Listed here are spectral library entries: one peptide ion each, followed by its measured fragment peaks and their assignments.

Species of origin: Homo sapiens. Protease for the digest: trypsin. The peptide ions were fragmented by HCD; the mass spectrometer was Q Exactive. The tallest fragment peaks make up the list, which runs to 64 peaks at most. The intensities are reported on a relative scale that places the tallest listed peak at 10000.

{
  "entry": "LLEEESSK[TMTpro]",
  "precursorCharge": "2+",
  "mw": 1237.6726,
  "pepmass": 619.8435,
  "data": [[101.071,193],[102.055,2888,"immonium E"],[110.072,1185],[120.081,202],[136.076,673],[147.076,253],[156.077,190],[157.061,226],[167.082,396],[171.076,558],[173.150,196],[175.119,620],[195.077,869],[199.071,659,"int. ES-H2O"],[199.181,10000,"a(2)"],[212.104,182],[213.087,1289],[215.139,1471,"int. LE-CO"],[217.082,331,"int. ES"],[225.123,182,"int. LE-H2O"],[227.175,6138,"b(2)"],[230.170,1405],[231.098,2039,"int. EE-CO"],[232.177,405],[233.180,468],[240.098,280],[241.082,3640,"int. EE-H2O"],[243.061,196],[243.134,2332,"int. LE"],[259.093,2822,"int. EE"],[260.674,214],[269.680,469],[283.202,286],[305.214,1379,"whole tag"],[321.209,383],[328.114,373],[338.207,248,"b(3)-H2O"],[342.130,240],[352.114,662],[354.167,331,"int. LEE-H2O"],[356.218,1140,"b(3)"],[370.124,743,"int. EEE-H2O"],[372.176,834,"int. LEE"],[388.135,712,"int. EEE"],[388.288,1027],[420.241,291],[450.317,371],[451.320,6255,"y(1)"],[457.156,207],[485.261,267,"b(4)"],[520.344,290,"y(2)-H2O"],[537.349,292],[538.352,5303,"y(2)"],[550.387,222],[589.363,328],[607.373,420,"y(3)-H2O"],[624.381,386],[625.384,7217,"y(3)"],[736.416,918,"y(4)-H2O"],[754.427,2866,"y(4)"],[865.459,734,"y(5)-H2O"],[883.469,1985,"y(5)"],[994.501,487,"y(6)-H2O"],[1012.511,939,"y(6)"]]
}
Probability: 0.99